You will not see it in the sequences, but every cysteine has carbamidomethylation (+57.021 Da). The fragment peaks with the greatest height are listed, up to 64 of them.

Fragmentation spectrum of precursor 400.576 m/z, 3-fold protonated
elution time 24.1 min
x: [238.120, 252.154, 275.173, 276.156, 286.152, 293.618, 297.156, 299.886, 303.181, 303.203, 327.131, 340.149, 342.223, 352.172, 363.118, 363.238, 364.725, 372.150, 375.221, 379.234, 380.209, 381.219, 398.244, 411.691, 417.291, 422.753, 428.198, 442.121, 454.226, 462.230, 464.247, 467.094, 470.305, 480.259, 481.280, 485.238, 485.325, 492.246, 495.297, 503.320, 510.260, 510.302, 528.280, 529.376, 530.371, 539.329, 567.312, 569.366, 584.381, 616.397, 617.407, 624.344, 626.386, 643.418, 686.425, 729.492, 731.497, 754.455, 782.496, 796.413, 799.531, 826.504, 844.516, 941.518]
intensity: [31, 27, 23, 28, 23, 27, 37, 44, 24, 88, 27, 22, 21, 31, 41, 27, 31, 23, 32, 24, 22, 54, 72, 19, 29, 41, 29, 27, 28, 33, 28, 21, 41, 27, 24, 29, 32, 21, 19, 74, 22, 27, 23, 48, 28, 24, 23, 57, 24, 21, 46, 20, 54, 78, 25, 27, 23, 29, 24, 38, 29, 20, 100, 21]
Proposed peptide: VAANDLIKVEK, probability 90%
Chemical formula: C53H94N14O17
Calculated monoisotopic mass: 1198.6921 Da
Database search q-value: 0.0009
Protein match: Large ribosomal subunit protein bL21 (rplU, Q8VW57)
Residues: 14-24
Protein's organism: Brucella abortus
What each peak is: 276.156 = y2 | 375.221 = y3 | 503.320 = y4 | 616.397 = y5 | 729.492 = y6 | 844.516 = y7 | 422.753 = y7²⁺ | 826.504 = y7-H2O | 941.518 = y8-NH3

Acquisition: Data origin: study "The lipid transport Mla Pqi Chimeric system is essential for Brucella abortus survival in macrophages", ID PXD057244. Organism: Brucella abortus. Sample conditions: material: cell lysate; extract: Strep-tag affinity pull-down of MpcA (MagStrep XT beads). Protease: trypsin. The measurements were made on timsTOF Pro.